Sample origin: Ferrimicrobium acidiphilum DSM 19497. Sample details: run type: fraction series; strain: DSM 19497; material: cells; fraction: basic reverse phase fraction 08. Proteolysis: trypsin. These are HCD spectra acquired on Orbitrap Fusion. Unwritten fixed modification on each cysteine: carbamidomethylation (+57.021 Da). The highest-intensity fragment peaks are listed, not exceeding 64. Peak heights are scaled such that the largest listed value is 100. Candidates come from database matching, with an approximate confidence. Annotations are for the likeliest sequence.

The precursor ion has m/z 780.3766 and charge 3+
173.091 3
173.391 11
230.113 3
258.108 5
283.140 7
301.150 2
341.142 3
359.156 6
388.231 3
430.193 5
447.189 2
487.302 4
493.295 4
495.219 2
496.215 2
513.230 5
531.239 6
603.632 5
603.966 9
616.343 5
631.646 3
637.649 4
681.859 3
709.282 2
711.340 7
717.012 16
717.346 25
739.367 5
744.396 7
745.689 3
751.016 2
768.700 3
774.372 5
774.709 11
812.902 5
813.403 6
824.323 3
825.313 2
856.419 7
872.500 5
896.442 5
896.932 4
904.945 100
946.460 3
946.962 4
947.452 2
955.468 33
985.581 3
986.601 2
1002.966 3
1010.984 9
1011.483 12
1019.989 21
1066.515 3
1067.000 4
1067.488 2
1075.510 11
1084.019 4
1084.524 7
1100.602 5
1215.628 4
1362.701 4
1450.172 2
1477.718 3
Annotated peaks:
388.231 y3 +VNR
487.302 y4 +V
616.343 y5 +E
744.396 y6 +Q
872.500 y7 +K
985.581 y8 +L
493.295 y8^2+
1100.602 y9 +D
1215.628 y10 +D
1362.701 y11 +F
681.859 y11^2+
1477.718 y12 +D
739.367 y12^2+
812.902 y13^2+ +F
856.419 y14^2+ +S
904.945 y15^2+ +P
955.468 y16^2+ +T
1019.989 y17^2+ +E
1084.019 y18^2+ +Q
173.091 b2 +AT
301.150 b3 +Q
430.193 b4 +E
531.239 b5 +T
896.442 y15-NH3^2+
946.460 y16-H2O^2+
946.962 y16-NH3^2+
1010.984 y17-H2O^2+
1011.483 y17-NH3^2+
1075.510 y18-NH3^2+
283.140 b3-H2O
513.230 b5-H2O
774.372 precursor-H2O^3+
774.709 precursor-NH3^3+
230.113 int. TQ
258.108 int. QE
359.156 int. TQE
447.189 int. PSFD
709.282 int. PSFDFD
813.403 y13^2+ 13C
1084.524 y18^2+ 13C
Ranked matches:
1) ATQETPSFDFDDLKQEVVNR, 99%
Mods: none | Formula: C101H155N27O37 | Calculated mass: 2338.1077 Da | Error: +0.1 ppm | Intensity explained: 74% | Bonds covered: 16 of 19 | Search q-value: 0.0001 | Source protein: Uncharacterized protein (FEAC_02510, A0A0D8FY44)